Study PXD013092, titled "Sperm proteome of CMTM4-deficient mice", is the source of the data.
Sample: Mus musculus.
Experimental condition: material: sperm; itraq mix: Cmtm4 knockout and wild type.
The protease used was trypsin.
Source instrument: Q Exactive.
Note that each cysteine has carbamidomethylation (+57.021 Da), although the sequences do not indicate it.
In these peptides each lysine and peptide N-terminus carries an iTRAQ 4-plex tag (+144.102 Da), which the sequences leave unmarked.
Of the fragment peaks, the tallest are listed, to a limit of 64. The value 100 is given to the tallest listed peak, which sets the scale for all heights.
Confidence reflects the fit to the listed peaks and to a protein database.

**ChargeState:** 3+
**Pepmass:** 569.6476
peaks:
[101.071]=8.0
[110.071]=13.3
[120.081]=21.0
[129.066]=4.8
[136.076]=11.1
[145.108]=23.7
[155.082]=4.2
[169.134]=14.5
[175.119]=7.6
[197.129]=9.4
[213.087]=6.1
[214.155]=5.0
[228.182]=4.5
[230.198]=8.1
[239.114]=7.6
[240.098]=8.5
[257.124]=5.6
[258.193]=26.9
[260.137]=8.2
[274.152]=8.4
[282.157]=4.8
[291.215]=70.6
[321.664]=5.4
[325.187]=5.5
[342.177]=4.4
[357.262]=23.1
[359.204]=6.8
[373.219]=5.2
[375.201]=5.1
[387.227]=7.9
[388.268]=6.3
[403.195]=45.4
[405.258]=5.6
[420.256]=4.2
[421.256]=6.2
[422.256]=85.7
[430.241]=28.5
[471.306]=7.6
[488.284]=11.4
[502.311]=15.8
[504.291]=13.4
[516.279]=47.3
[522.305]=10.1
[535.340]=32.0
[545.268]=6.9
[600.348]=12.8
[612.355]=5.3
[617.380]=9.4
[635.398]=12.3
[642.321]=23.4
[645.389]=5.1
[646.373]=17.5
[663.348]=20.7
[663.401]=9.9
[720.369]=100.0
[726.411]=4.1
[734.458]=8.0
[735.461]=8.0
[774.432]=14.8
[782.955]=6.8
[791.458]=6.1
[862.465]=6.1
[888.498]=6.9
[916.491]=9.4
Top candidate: EEIFGPVQQIMK (0.90)
PTMs: only the fixed ones; Chemical formula: C72[13C]6H127N17[15N]2O21S; Calculated mass: 1705.9317 Da; Intensity explained: 61%; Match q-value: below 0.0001; Order not fixed by the main ion series: P6-V7
Marked peaks:
ion	m/z
y1	291.215
y2	422.256
y3	535.340
y4	663.401
y5	791.458
b1	274.152
b2	403.195
b3	516.279
b4	663.348
b5	720.369
b7	916.491
y4-18	645.389
y4-17	646.373
y5-17	774.432
a2	375.201
a3	488.284
a7	888.498
int. GP	155.082
int. PV-28	169.134
int. PV	197.129
int. QQ	257.124
int. PVQ	325.187
Imm-Q	101.071
Imm-F	120.081
whole tag	145.108